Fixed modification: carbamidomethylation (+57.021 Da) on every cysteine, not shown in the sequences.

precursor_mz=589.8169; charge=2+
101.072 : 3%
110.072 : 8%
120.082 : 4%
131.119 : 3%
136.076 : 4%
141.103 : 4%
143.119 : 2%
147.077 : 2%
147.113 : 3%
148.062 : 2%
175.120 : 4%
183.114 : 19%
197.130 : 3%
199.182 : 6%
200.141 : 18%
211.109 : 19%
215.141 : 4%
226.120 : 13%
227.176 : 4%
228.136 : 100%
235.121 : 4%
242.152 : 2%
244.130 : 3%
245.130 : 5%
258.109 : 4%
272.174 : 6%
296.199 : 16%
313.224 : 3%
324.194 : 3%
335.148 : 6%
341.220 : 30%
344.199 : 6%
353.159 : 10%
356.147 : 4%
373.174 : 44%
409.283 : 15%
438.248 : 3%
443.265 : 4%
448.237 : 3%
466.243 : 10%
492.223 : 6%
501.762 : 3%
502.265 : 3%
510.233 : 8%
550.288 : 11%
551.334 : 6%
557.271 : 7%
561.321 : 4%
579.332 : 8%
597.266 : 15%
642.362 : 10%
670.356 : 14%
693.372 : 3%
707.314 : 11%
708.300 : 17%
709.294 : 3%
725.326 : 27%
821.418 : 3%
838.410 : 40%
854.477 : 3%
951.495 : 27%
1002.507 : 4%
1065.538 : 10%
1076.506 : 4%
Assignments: 228.136 (b(2)); 373.174 (y(3)); 838.410 (y(7)); 341.220 (b(3)); 951.495 (y(8)); 725.326 (y(6)); 211.109 (b(2)-NH3); 200.141 (a(2)); 708.300 (y(6)-NH3); 597.266 (y(5)); 226.120 (internal-PQ); 707.314 (y(6)-H2O); 353.159 (internal-QSH); 466.243 (internal-LQSH); 1065.538 (y(9)); 110.072 (imm H); 510.233 (y(4)); 199.182 (internal-LL-CO); 492.223 (y(4)-H2O); 335.148 (internal-QSH-H2O); 356.147 (y(3)-NH3); 258.109 (y(2)-H2O); 227.176 (internal-LL); 235.121 (internal-HP); 324.194 (b(3)-NH3); 101.072 (imm Q); 313.224 (a(3)); 242.152 (internal-LQ); 148.062 (y(1))
Top candidate: LNLLQSHPQE
Probability: 0.99
Mods: none
Elemental formula: C51H83N15O17
Precursor error: +8.6 ppm
Protein: Glutaminyl-peptide cyclotransferase-like protein (QPCTL, Q9NXS2)
Organism: Homo sapiens
Stretches of unproven order: P8-Q9

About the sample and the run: The sample was prepared from Homo sapiens. These are HCD spectra.